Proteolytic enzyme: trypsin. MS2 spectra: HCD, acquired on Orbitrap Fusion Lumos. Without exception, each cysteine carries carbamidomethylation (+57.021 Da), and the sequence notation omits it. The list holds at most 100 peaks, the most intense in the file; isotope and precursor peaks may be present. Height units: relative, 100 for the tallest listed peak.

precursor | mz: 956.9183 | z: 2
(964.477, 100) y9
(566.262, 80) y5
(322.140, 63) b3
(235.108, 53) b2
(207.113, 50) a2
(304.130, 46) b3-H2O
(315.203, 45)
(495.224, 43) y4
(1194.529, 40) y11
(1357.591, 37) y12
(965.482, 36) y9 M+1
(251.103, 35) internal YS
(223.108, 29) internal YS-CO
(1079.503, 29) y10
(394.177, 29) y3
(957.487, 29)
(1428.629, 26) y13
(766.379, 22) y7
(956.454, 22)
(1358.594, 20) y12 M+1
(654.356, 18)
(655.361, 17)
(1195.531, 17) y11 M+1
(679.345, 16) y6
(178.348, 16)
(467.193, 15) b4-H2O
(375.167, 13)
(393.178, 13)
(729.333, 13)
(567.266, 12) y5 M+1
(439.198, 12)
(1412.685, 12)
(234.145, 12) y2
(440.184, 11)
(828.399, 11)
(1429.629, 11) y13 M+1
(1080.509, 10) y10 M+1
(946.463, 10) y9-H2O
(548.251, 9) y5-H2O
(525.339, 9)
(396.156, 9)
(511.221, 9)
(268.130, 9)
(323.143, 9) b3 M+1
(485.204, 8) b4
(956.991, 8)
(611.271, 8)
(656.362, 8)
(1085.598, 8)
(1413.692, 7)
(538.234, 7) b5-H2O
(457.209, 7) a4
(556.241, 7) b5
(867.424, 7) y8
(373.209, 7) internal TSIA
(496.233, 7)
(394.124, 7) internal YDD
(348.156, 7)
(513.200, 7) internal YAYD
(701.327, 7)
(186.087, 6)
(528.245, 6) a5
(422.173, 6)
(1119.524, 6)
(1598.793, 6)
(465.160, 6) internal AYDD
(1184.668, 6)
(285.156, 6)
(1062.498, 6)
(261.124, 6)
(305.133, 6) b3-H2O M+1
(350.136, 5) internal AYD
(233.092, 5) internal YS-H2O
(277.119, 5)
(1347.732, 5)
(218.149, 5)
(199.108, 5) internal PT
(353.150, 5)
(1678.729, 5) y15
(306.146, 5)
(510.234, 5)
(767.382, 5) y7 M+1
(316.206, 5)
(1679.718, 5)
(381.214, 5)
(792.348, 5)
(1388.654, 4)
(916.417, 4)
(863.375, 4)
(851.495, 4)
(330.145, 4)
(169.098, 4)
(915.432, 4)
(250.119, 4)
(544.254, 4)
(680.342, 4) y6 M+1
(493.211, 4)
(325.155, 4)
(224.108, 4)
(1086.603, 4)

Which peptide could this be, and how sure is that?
{"AYSYAYDDPTSIATCSK": "99%"}

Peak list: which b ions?
b2, b3, b4 and b5.

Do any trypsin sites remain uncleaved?
No.

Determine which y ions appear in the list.
y2, y3, y4, y5, y6, y7, y8, y9, y10, y11, y12, y13 and y15.